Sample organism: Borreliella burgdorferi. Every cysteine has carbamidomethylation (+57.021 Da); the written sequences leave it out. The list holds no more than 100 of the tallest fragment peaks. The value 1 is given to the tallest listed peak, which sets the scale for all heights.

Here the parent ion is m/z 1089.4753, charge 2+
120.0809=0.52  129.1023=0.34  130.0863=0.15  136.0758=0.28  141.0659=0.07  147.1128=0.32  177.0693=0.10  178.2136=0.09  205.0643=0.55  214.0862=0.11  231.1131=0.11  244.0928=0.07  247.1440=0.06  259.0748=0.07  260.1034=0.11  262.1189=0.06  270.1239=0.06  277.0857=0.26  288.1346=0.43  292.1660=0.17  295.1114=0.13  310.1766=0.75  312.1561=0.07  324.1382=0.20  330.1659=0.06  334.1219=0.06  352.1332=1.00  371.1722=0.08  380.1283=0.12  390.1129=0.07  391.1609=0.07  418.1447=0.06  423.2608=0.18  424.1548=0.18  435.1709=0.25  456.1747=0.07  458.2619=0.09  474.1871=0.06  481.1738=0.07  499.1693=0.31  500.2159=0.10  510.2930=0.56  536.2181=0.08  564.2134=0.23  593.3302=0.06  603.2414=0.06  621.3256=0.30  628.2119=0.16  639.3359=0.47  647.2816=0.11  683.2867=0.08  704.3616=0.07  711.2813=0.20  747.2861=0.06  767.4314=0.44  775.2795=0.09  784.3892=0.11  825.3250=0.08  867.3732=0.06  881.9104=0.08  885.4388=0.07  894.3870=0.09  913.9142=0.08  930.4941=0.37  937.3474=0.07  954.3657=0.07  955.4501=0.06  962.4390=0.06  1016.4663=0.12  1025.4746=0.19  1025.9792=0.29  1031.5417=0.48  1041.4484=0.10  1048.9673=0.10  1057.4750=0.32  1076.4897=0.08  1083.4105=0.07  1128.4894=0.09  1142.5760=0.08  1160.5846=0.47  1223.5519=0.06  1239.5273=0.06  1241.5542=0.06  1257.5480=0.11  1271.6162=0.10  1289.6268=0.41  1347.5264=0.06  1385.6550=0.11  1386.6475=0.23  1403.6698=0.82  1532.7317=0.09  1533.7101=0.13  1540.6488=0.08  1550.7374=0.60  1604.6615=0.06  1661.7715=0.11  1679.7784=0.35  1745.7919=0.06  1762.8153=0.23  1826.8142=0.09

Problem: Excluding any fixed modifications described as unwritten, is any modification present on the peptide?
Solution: Yes: oxidation on M1 and oxidation on M4.

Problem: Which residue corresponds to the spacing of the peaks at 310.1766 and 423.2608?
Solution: A residue mass of 113.0841, that of leucine or isoleucine (L/I), matches the observed gap of 113.0842.

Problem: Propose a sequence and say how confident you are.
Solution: M[Oxidation]GFM[Oxidation]EFNEETYKESLYK
Conf.: 99%

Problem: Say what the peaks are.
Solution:
mz,ion
120.08,Imm-F
129.10,y1-H2O
130.09,y1-NH3
136.08,Imm-Y
141.07,b2-CH4SO
147.11,y1
177.07,a2
205.06,b2
244.09,int(NE)
259.07,int(M[Oxidation]E-H2O)
262.12,int(FN)
277.09,int(M[Oxidation]E)
288.13,b3-CH4SO
292.17,y2-H2O
295.11,int(FM[Oxidation])
310.18,y2
312.16,int(ESL-H2O)
324.14,a3
330.17,int(ESL)
334.12,b3-H2O
352.13,b3
391.16,int(EFN)
423.26,y3
424.15,int(FM[Oxidation]E)
435.17,b4-CH4SO
458.26,int(KESL)
474.19,int(NEET)
481.17,int(GFM[Oxidation]E)
499.17,b4
510.29,y4
564.21,b5-CH4SO
621.33,y5-H2O
628.21,b5
639.34,y5
711.28,b6-CH4SO
747.29,a6
767.43,y6
775.28,b6
825.33,b7-CH4SO
881.91,y14-CH4SO^2+
913.91,y14^2+
930.49,y7
954.37,b8-CH4SO
1031.54,y8
1057.48,precursor-CH4SO^2+
1083.41,b9-CH4SO
1142.58,y9-H2O
1160.58,y9
1271.62,y10-H2O
1289.63,y10
1347.53,b11-CH4SO
1385.66,y11-H2O
1386.65,y11-NH3
1403.67,y11
1532.73,y12-H2O
1533.71,y12-NH3
1550.74,y12
1604.66,b13-CH4SO
1661.77,y13-H2O
1679.78,y13
1762.82,y14-CH4SO
1826.81,y14

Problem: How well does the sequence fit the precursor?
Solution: m/z (calc) = 1089.4739; error = +1.3 ppm.